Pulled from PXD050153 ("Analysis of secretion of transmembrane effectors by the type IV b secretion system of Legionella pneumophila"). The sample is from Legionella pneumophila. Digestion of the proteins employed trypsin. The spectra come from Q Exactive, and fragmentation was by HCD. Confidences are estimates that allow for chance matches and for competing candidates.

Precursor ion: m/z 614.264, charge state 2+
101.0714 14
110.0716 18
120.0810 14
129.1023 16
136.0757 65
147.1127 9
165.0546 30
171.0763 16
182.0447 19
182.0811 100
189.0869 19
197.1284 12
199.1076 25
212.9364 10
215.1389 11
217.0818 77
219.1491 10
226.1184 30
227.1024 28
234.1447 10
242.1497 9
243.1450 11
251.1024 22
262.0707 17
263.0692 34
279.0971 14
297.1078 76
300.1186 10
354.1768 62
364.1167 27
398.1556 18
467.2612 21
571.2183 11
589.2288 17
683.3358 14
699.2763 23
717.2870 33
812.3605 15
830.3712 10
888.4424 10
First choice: DM(ox)TPQQITDY
Confidence in the match: confident
Alternative assignments: none
Molecular formula: C51H78N12O21S
Calculated monoisotopic mass: 1226.5125 Da
Backbone bonds with an ion: 7 of 9
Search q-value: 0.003
Termini: one end was not made by the enzyme
Stretches of unproven order: D1-M2, P4-Q5
Assignments: 101.0714: imm Q, 136.0757: imm Y, 182.0811: y1, 189.0869: internal-TD-CO, 197.1284: internal-IT-H2O, 199.1076: internal-TP, 215.1389: internal-IT, 217.0818: internal-TD, 226.1184: internal-PQ, 242.1497: internal-QI, 263.0692: b2, 279.0971: y2-H2O, 297.1078: y2, 300.1186: b3-CH4SO, 354.1768: internal-PQQ, 364.1167: b3, 398.1556: y3, 467.2612: internal-PQQI, 571.2183: b5-H2O, 589.2288: b5, 683.3358: internal-PQQITD, 699.2763: b6-H2O, 717.2870: b6, 812.3605: b7-H2O, 830.3712: b7